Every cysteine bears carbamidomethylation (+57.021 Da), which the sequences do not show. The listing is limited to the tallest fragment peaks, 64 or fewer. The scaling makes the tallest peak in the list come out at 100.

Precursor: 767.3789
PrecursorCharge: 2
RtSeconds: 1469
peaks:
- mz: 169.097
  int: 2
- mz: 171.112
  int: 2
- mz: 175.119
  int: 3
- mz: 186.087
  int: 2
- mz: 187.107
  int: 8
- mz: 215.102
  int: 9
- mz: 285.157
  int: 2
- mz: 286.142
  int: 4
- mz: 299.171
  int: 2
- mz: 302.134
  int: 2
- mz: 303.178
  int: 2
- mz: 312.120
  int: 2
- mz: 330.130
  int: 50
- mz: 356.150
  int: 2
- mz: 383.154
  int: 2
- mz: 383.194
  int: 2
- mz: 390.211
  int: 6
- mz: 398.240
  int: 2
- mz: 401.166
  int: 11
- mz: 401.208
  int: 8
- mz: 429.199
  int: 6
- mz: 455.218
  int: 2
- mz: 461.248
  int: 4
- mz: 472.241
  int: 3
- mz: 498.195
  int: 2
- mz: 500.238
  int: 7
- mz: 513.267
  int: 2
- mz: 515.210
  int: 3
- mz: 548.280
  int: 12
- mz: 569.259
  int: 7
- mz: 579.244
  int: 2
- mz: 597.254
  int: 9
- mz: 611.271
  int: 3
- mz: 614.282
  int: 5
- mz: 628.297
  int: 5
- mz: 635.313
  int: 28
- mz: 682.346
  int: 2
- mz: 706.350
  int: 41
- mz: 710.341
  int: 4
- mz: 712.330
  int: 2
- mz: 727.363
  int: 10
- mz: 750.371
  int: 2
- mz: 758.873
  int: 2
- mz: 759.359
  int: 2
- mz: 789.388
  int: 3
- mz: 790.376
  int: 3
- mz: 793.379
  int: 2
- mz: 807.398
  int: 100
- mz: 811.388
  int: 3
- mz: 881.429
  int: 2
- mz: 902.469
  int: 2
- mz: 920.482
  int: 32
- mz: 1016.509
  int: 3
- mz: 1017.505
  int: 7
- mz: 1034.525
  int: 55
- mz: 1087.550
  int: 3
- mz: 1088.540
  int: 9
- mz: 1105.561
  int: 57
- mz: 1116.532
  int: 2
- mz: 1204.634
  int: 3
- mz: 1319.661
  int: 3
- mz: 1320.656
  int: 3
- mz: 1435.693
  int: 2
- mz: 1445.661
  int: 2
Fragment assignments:
* 175.119 = y1
* 303.178 = y2
* 390.211 = y3
* 461.248 = y4
* 548.280 = y5
* 635.313 = y6
* 706.350 = y7
* 807.398 = y8
* 920.482 = y9
* 1034.525 = y10
* 1105.561 = y11
* 1204.634 = y12
* 1319.661 = y13
* 215.102 = b2
* 330.130 = b3
* 429.199 = b4
* 500.238 = b5
* 614.282 = b6
* 727.363 = b7
* 789.388 = y8-H2O
* 790.376 = y8-NH3
* 902.469 = y9-H2O
* 1016.509 = y10-H2O
* 1017.505 = y10-NH3
* 1087.550 = y11-H2O
* 1088.540 = y11-NH3
* 312.120 = b3-H2O
* 597.254 = b6-NH3
* 710.341 = b7-NH3
* 811.388 = b8-NH3
* 187.107 = a2
* 302.134 = a3
* 472.241 = a5
* 758.873 = parent-NH3^2
* 171.112 = int. VA
* 186.087 = int. AN
* 285.157 = int. VAN
* 286.142 = int. DVA
* 299.171 = int. ANL
* 398.240 = int. VANL
* 401.166 = int. DDVA
* 1320.656 = y13 iso1
Candidates: {"VDDVANLTASSASQR": "99%"}
Elemental formula: C61H104N20O26
Matched intensity: 90%
Bond coverage: 13 of 14
Protein: non-specific serine/threonine protein kinase (spk1, A0A0D8FWM5)
Location: 379-393
Taxon: Ferrimicrobium acidiphilum
Neutral mass: 1532.743 Da

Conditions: In terms of species, the sample is from Ferrimicrobium acidiphilum DSM 19497. Sample details: strain: DSM 19497; material: cells. Enzyme used for proteolysis: trypsin. These are HCD spectra acquired on Orbitrap Fusion.